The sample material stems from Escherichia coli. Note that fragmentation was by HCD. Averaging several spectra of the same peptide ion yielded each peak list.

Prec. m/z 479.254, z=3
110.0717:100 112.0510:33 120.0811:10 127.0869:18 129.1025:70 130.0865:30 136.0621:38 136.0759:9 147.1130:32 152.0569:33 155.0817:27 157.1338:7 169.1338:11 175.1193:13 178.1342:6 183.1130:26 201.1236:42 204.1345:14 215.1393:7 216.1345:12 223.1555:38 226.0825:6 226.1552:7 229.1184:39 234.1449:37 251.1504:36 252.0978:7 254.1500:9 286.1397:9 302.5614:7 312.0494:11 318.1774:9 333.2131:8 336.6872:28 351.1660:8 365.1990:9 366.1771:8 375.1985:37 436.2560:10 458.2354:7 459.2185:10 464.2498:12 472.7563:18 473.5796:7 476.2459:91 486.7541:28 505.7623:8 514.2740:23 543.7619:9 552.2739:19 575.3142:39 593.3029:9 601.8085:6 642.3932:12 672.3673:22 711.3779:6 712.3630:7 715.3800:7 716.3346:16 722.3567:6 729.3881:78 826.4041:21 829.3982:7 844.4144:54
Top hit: HLDKLNNHMVSK
Estimated probability: 0.99
Mods: none; Formula: C61H102N20O18S; Share of listed intensity explained: 34%; Residues whose order the peaks leave open: H1-L2, K4-L5, N6-H8
Peak assignments:
110.0717 H immonium
129.1025 y1-H2O
130.0865 y1-NH3
147.1130 y1
216.1345 y2-H2O
223.1555 a2
234.1449 y2
251.1504 b2
333.2131 y3
366.1771 b3
464.2498 y4
473.5796 precursor-NH3 3+
486.7541 b8 2+
543.7619 b9-NH3 2+
552.2739 b9 2+
593.3029 y10 2+
601.8085 b10 2+
829.3982 y7